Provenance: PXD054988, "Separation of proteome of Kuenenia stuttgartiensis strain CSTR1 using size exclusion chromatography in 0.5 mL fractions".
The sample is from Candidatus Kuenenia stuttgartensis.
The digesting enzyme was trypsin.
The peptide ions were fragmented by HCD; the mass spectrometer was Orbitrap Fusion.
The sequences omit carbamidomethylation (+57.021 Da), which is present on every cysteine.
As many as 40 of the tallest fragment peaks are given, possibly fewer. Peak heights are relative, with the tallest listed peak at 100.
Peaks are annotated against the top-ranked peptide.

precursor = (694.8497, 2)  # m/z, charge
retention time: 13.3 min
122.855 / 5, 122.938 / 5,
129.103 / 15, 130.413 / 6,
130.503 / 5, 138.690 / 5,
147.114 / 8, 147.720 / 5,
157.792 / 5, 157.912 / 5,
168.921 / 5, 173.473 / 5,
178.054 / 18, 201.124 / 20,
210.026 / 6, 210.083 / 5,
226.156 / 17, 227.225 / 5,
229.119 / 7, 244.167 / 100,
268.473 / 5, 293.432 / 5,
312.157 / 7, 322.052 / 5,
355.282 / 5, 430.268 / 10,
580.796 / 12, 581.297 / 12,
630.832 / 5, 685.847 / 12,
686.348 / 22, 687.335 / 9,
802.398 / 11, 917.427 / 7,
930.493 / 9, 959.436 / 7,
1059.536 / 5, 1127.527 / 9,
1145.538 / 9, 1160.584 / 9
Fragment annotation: 147.114 [y1] | 244.167 [y2] | 430.268 [y4] | 802.398 [y7] | 930.493 [y8] | 1059.536 [y9] | 1160.584 [y10] | 580.796 [y10++] | 229.119 [b2] | 959.436 [b8] | 1145.538 [b10] | 129.103 [y1-H2O] | 226.156 [y2-H2O] | 312.157 [b3-H2O] | 1127.527 [b10-H2O] | 201.124 [a2] | 685.847 [prec-H2O++] | 581.297 [y10++ isotope]
Ranked matches:
#1 EVTEKEQDSVPK (prob. 0.99)
Modified residues: none | Precursor error: +1.3 ppm | Intensity explained: 66% | Cleavages seen: 7 of 11 | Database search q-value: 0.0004 | Residues whose order the peaks leave open: E1-V2, E6-D8, S9-V10